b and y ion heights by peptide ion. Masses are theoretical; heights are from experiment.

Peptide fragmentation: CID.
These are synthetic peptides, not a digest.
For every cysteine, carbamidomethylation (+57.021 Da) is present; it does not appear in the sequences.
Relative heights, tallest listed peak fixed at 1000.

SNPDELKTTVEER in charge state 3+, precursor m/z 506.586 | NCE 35
175.119 = 2 y1;
202.082 = 85 b2;
217.106 = 1 y3^2+;
266.640 = 2 y4^2+;
299.135 = 1 b3;
304.162 = 10 y2;
317.164 = 2 y5^2+;
367.688 = 5 y6^2+;
392.695 = 1 b7^2+;
414.162 = 2 b4;
431.735 = 9 y7^2+;
433.204 = 25 y3;
488.277 = 33 y8^2+;
493.743 = 4 b9^2+;
532.273 = 20 y4;
543.205 = 11 b5;
543.277 = 11 b10^2+;
552.798 = 8 y9^2+;
607.799 = 1 b11^2+;
610.312 = 12 y10^2+;
633.320 = 5 y5;
656.289 = 4 b6;
658.838 = 1000 y11^2+;
672.320 = 2 b12^2+;
715.860 = 4 y12^2+;
734.368 = 5 y6;
784.384 = 3 b7;
862.463 = 1 y7;
885.431 = 1 b8;
975.547 = 1 y8;
986.479 = 1 b9;
1085.547 = 1 b10

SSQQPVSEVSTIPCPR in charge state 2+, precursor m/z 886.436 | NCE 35
272.172 = 12 y2;
303.130 = 3 b3;
431.188 = 44 b4;
432.202 = 23 y3;
465.247 = 3 y8^2+;
529.255 = 1000 y4;
573.285 = 3 y10^2+;
622.819 = 2 y11^2+;
627.310 = 43 b6;
642.339 = 177 y5;
671.345 = 15 y12^2+;
714.342 = 25 b7;
735.375 = 24 y13^2+;
743.387 = 59 y6;
799.404 = 27 y14^2+;
830.419 = 163 y7;
843.384 = 51 b8;
929.487 = 72 y8;
942.453 = 81 b9;
1029.485 = 29 b10;
1058.530 = 30 y9;
1130.532 = 61 b11;
1145.562 = 73 y10;
1243.616 = 302 b12;
1244.630 = 180 y11;
1340.669 = 7 b13;
1341.683 = 217 y12;
1469.742 = 12 y13;
1500.700 = 16 b14;
1597.753 = 2 b15;
1597.800 = 2 y14

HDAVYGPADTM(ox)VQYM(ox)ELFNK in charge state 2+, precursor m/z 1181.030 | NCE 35
408.224 = 173 y3;
423.199 = 488 b4;
514.228 = 13 b10^2+;
521.308 = 184 y4;
586.262 = 667 b5;
637.280 = 11 b12^2+;
643.283 = 520 b6;
650.351 = 164 y5;
667.810 = 15 y10^2+;
701.309 = 10 b13^2+;
718.333 = 33 y11^2+;
740.336 = 110 b7;
775.847 = 36 y12^2+;
797.386 = 188 y6;
811.365 = 302 y13^2+;
811.373 = 302 b8;
856.358 = 106 b15^2+;
859.892 = 56 y14^2+;
888.403 = 223 y15^2+;
920.879 = 135 b16^2+;
926.400 = 1000 b9;
960.450 = 324 y7;
969.934 = 260 y16^2+;
1019.468 = 72 y17^2+;
1027.448 = 162 b10;
1050.956 = 108 b18^2+;
1054.987 = 121 y18^2+;
1088.508 = 323 y8;
1107.977 = 126 b19^2+;
1187.577 = 45 y9;
1273.552 = 307 b12;
1334.612 = 94 y10;
1401.610 = 279 b13;
1435.660 = 621 y11;
1550.687 = 261 y12;
1564.674 = 233 b14;
1711.709 = 495 b15;
1718.776 = 415 y14;
1775.798 = 633 y15;
1840.752 = 124 b16;
1938.861 = 334 y16;
1953.836 = 195 b17

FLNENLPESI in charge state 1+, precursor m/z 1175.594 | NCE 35
348.177 = 2 y3;
375.203 = 48 b3;
445.229 = 174 y4;
504.245 = 36 b4;
558.313 = 91 y5;
618.288 = 85 b5;
672.356 = 36 y6;
731.372 = 1000 b6;
801.399 = 30 y7;
828.425 = 16 b7;
915.442 = 73 y8;
957.468 = 93 b8;
1028.526 = 26 y9;
1044.500 = 232 b9

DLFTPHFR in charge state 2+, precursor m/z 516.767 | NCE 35
175.119 = 53 y1;
229.118 = 162 b2;
278.653 = 125 y4^2+;
322.187 = 81 y2;
329.177 = 53 y5^2+;
356.177 = 5 b6^2+;
376.187 = 162 b3;
402.711 = 466 y6^2+;
459.246 = 259 y3;
459.253 = 259 y7^2+;
477.234 = 270 b4;
556.299 = 1000 y4;
574.287 = 12 b5;
657.347 = 560 y5;
711.346 = 47 b6;
804.415 = 408 y6;
858.414 = 31 b7;
917.499 = 1 y7

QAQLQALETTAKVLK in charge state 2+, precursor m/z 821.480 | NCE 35
260.197 = 68 y2;
328.162 = 122 b3;
359.265 = 120 y3;
441.246 = 114 b4;
445.271 = 17 y8^2+;
487.360 = 91 y4;
537.332 = 58 y10^2+;
558.397 = 145 y5;
569.304 = 125 b5;
601.361 = 68 y11^2+;
640.341 = 96 b6;
642.351 = 63 b12^2+;
657.903 = 207 y12^2+;
659.445 = 190 y6;
691.886 = 162 b13^2+;
721.932 = 443 y13^2+;
748.428 = 240 b14^2+;
753.425 = 171 b7;
757.451 = 327 y14^2+;
760.493 = 555 y7;
882.468 = 104 b8;
889.535 = 673 y8;
983.516 = 74 b9;
1002.619 = 690 y9;
1073.656 = 1000 y10;
1084.563 = 62 b10;
1155.600 = 74 b11;
1201.715 = 509 y11;
1283.695 = 60 b12;
1314.799 = 321 y12;
1382.764 = 177 b13;
1442.858 = 110 y13;
1495.848 = 120 b14

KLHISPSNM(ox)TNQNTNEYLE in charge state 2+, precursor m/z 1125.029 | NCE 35
379.245 = 36 b3;
424.208 = 21 y3;
492.329 = 138 b4;
553.250 = 12 y4;
563.290 = 1 b10^2+;
579.361 = 141 b5;
620.311 = 17 b11^2+;
667.293 = 30 y5;
676.414 = 52 b6;
684.340 = 64 b12^2+;
741.362 = 16 b13^2+;
763.446 = 27 b7;
768.341 = 33 y6;
791.886 = 11 b14^2+;
848.907 = 132 b15^2+;
877.489 = 93 b8;
882.384 = 101 y7;
913.429 = 400 b16^2+;
994.960 = 469 b17^2+;
1004.439 = 11 y17^2+;
1024.524 = 106 b9;
1051.502 = 1000 b18^2+;
1125.572 = 1 b10;
1225.533 = 37 y10;
1239.615 = 116 b11;
1367.674 = 140 b12;
1372.568 = 41 y11;
1481.717 = 81 b13;
1486.611 = 19 y12;
1582.764 = 91 b14;
1670.696 = 198 y14;
1696.807 = 16 b15;
1757.728 = 152 y15;
1825.850 = 21 b16;
1870.812 = 23 y16

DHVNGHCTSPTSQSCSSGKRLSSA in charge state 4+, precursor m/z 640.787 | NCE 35
240.145 = 14 y7^3+;
253.093 = 130 b2;
262.117 = 10 b5^2+;
264.119 = 9 y3;
267.156 = 8 y5^2+;
269.156 = 10 y8^3+;
274.110 = 9 b7^3+;
298.166 = 13 y9^3+;
307.793 = 44 b8^3+;
330.646 = 103 b6^2+;
352.162 = 58 b3;
359.714 = 15 y7^2+;
369.154 = 10 b10^3+;
377.203 = 9 y4;
380.521 = 12 y11^3+;
403.230 = 11 y8^2+;
410.661 = 121 b7^2+;
423.207 = 9 y12^3+;
446.746 = 21 y9^2+;
452.217 = 73 y13^3+;
461.185 = 79 b8^2+;
466.204 = 36 b4;
474.534 = 42 b13^3+;
485.900 = 23 y14^3+;
503.544 = 55 b14^3+;
504.701 = 90 b9^2+;
518.251 = 200 y15^3+;
523.226 = 46 b5;
526.761 = 68 y10^2+;
533.304 = 58 y5;
547.262 = 47 y16^3+;
553.228 = 45 b10^2+;
570.277 = 117 y11^2+;
580.944 = 86 y17^3+;
585.898 = 117 b16^3+;
614.909 = 262 b17^3+;
634.288 = 101 y18^3+;
634.307 = 101 y12^2+;
647.267 = 17 b12^2+;
660.285 = 95 b6;
661.399 = 173 y6;
676.615 = 23 b19^3+;
677.823 = 52 y13^2+;
679.974 = 106 y19^3+;
698.981 = 72 y20^3+;
711.297 = 92 b13^2+;
718.421 = 52 y7;
728.346 = 137 y14^2+;
728.648 = 137 b20^3+;
736.996 = 281 y21^3+;
754.813 = 51 b14^2+;
766.343 = 76 b21^3+;
770.018 = 587 y22^3+;
776.873 = 1000 y15^2+;
795.354 = 85 b22^3+;
805.453 = 67 y8;
815.705 = 42 y23^3+;
820.315 = 400 b7;
820.389 = 400 y16^2+;
824.364 = 57 b23^3+;
870.913 = 385 y17^2+;
878.344 = 27 b16^2+;
892.485 = 37 y9;
921.363 = 26 b8;
950.928 = 129 y18^2+;
1008.395 = 28 b9;
1014.418 = 3 b19^2+;
1019.457 = 10 y19^2+;
1047.968 = 3 y20^2+;
1052.515 = 18 y10;
1092.469 = 2 b20^2+;
1105.448 = 9 b10;
1139.547 = 10 y11;
1154.524 = 2 y22^2+;
1206.496 = 2 b11;
1267.606 = 3 y12;
1293.528 = 1 b12;
1354.638 = 1 y13

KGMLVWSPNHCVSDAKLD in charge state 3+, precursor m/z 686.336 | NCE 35
247.129 = 141 y2;
265.162 = 17 b5^2+;
281.148 = 301 y5^2+;
317.164 = 13 b3;
358.202 = 18 b6^2+;
374.198 = 12 y7^2+;
375.224 = 68 y3;
430.248 = 89 b4;
446.261 = 350 y4;
450.244 = 17 b8^2+;
454.213 = 46 y8^2+;
507.265 = 43 b9^2+;
522.743 = 136 y9^2+;
529.317 = 185 b5;
561.288 = 183 y5;
575.795 = 262 b10^2+;
579.764 = 7 y10^2+;
628.290 = 361 y11^2+;
648.320 = 401 y6;
655.810 = 270 b11^2+;
671.806 = 178 y12^2+;
705.344 = 126 b12^2+;
715.396 = 152 b6;
747.388 = 177 y7;
748.860 = 129 b13^2+;
764.846 = 162 y13^2+;
802.428 = 112 b7;
806.374 = 940 b14^2+;
814.380 = 185 y14^2+;
841.893 = 840 b15^2+;
870.922 = 76 y15^2+;
899.481 = 123 b8;
905.940 = 1000 b16^2+;
907.419 = 514 y8;
936.443 = 70 y16^2+;
962.482 = 760 b17^2+;
964.953 = 468 y17^2+;
1013.524 = 112 b9;
1044.478 = 34 y9;
1150.583 = 72 b10;
1158.521 = 8 y10;
1255.574 = 30 y11;
1342.606 = 5 y12;
1409.682 = 6 b12;
1528.685 = 7 y13;
1611.741 = 5 b14

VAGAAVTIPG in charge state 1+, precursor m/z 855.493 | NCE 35
286.176 = 1 y3;
299.171 = 4 b4;
370.208 = 19 b5;
387.224 = 1 y4;
469.277 = 38 b6;
486.292 = 2 y5;
557.329 = 2 y6;
570.325 = 34 b7;
628.366 = 1 y7;
683.409 = 1000 b8;
685.388 = 3 y8;
780.461 = 9 b9

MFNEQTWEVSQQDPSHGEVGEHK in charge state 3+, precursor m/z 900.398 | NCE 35
279.116 = 36 b2;
284.172 = 17 y2;
285.156 = 3 y5^2+;
378.188 = 8 y7^2+;
393.159 = 67 b3;
413.214 = 20 y3;
446.717 = 36 y8^2+;
470.236 = 25 y4;
490.233 = 17 y9^2+;
522.202 = 92 b4;
538.760 = 356 y10^2+;
569.304 = 49 y5;
596.273 = 68 y11^2+;
650.260 = 54 b5;
660.302 = 80 y12^2+;
698.347 = 30 y6;
724.332 = 52 y13^2+;
751.308 = 91 b6;
755.368 = 102 y7;
767.848 = 595 y14^2+;
817.382 = 268 y15^2+;
937.387 = 58 b7;
974.943 = 614 y17^2+;
979.459 = 23 y9;
1025.467 = 760 y18^2+;
1065.945 = 32 b18^2+;
1066.430 = 37 b8;
1076.512 = 179 y10;
1089.496 = 541 y19^2+;
1115.479 = 21 b19^2+;
1154.017 = 426 y20^2+;
1165.498 = 65 b9;
1191.539 = 24 y11;
1208.511 = 44 b21^2+;
1211.039 = 1000 y21^2+;
1252.530 = 22 b10;
1277.040 = 57 b22^2+;
1284.573 = 189 y22^2+;
1319.597 = 6 y12;
1380.589 = 8 b11;
1447.656 = 3 y13;
1508.647 = 20 b12;
1534.688 = 13 y14;
1623.674 = 63 b13;
1807.759 = 3 b15;
1944.818 = 3 b16

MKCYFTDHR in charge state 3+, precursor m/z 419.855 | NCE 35
156.593 = 159 y2^2+;
175.119 = 128 y1;
214.106 = 53 y3^2+;
260.143 = 128 b2;
264.630 = 178 y4^2+;
292.122 = 13 b4^2+;
312.178 = 1000 y2;
338.164 = 94 y5^2+;
365.656 = 83 b5^2+;
416.180 = 1 b6^2+;
420.173 = 4 b3;
427.205 = 210 y3;
473.694 = 140 b7^2+;
499.711 = 747 y7^2+;
528.253 = 687 y4;
542.223 = 37 b8^2+;
563.759 = 825 y8^2+;
583.237 = 90 b4;
675.321 = 160 y5;
730.305 = 63 b5;
831.353 = 11 b6;
838.384 = 21 y6;
946.380 = 41 b7;
998.415 = 18 y7